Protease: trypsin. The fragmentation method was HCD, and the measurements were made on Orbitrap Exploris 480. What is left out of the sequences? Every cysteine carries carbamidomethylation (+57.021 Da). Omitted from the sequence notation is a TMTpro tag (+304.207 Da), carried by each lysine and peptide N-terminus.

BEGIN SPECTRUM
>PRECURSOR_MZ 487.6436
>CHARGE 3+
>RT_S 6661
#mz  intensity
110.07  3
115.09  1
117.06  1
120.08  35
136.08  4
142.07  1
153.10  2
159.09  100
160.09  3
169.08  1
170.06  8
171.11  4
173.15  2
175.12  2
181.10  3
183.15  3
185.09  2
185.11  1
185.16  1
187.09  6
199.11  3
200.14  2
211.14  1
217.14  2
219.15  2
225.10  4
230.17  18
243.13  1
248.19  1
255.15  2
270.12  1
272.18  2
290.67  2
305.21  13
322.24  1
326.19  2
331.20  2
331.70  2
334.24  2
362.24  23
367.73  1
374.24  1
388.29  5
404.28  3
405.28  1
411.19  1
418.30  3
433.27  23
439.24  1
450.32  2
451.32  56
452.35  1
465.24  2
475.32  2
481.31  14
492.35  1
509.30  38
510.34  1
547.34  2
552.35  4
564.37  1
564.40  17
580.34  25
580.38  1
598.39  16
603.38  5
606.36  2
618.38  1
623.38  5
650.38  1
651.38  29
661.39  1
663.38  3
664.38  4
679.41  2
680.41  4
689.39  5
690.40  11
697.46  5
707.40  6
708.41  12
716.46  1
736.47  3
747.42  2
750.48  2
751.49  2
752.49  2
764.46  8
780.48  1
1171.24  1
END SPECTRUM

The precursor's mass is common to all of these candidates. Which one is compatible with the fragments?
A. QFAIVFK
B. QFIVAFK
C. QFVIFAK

QFAIVFK, choice A. Matches (b and y ions) = 7 for A, 4 for B and 4 for C.

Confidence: 99%
Peak labels: 451.32 = y1+ | 120.08 = immonium F | 651.38 = b3+ | 580.34 = b2+ | 433.27 = b1+ | 598.39 = y2+ | 305.21 = whole tag | 764.46 = b4+ | 697.46 = y3+ | 623.38 = a3+ | 552.35 = a2+ | 736.47 = a4+ | 580.38 = y2-H2O+ | 405.28 = a1+